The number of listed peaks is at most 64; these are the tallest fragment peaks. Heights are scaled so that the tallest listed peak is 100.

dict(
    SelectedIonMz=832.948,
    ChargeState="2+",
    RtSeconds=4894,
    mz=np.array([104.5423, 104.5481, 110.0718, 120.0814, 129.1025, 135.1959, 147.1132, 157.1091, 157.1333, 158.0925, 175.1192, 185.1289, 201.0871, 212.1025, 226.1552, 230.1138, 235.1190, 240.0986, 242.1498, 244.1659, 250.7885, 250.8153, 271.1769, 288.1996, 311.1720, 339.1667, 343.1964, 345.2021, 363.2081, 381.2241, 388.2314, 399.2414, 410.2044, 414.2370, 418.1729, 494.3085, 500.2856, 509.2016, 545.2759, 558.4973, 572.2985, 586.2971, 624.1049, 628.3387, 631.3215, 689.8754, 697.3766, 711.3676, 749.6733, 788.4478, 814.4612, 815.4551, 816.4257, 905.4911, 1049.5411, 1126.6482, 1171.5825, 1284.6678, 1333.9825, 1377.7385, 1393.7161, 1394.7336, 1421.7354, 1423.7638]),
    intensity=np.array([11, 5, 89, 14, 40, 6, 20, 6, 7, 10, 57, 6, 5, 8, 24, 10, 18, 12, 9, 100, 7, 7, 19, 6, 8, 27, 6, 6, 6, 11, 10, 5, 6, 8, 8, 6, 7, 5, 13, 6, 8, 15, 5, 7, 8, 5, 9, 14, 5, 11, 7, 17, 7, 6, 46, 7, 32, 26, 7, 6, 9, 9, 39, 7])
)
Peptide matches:
1) [Gln->pyro-Glu]-QQVAEPLRHEIHPK, almost certain
Molecular formula: C74H117N23O21; Calculated monoisotopic mass: 1663.8794 Da; Matched intensity: 54%; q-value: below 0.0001; From protein: ATP-dependent protease ATPase subunit HslU (hslU, Q7WQZ4); Residues: 40-53; Organism: Bordetella bronchiseptica; Observed mass: 1663.881 Da
Peak identities: [(110.0718, "imm. H"), (129.1025, "y1-H2O"), (147.1132, "y1"), (201.0871, "int(AE)"), (212.1025, "a2"), (226.1552, "y2-H2O"), (235.1190, "int(HP)"), (240.0986, "b2"), (244.1659, "y2"), (311.1720, "a3"), (339.1667, "b3"), (381.2241, "y3"), (410.2044, "b4"), (494.3085, "y4"), (586.2971, "b10(2+)"), (711.3676, "b12(2+)"), (905.4911, "b8"), (1126.6482, "y9"), (1171.5825, "b10"), (1284.6678, "b11"), (1421.7354, "b12")]

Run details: Organism: Bordetella bronchiseptica. Conditions of this sample: material: cells; medium: Stainer-Scholte medium. Peptides were generated by digestion with trypsin. Run on Q Exactive.